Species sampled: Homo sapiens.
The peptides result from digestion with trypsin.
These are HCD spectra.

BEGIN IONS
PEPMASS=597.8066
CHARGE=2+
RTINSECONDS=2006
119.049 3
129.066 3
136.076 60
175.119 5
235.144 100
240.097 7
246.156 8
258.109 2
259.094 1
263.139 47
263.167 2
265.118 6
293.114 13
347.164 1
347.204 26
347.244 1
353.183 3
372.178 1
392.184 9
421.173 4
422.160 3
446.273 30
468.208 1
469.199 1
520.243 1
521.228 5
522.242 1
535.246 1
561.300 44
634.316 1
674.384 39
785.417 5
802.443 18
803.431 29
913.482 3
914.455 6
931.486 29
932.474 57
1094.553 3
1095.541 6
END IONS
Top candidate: VYEQ(deam)LDVTAR [85%]; alternatively VYEQLDVTAR isolated at M+1 [15%]
Either deamidation, or the instrument picked a heavier isotope.
From protein: Cerebellar degeneration-related protein 2 (CDR2, Q01850)
Protein positions: 83-92
Species: Homo sapiens
Residues the ladder does not order: none
Assignments for the leading candidate: 235.14 [a2] | 136.08 [Imm-Y] | 932.47 [y8] | 263.14 [b2] | 561.30 [y5] | 674.38 [y6] | 446.27 [y4] | 803.43 [y7] | 347.20 [y3] | 293.11 [internal YE] | 392.18 [b3] | 246.16 [y2] | 914.46 [y8-18] | 265.12 [internal YE-28] | 1095.54 [y9] | 175.12 [y1] | 785.42 [y7-18] | 521.23 [b4] | 259.09 [internal EQ(deam)] | 372.18 [internal EQ(deam)L] | 634.32 [b5]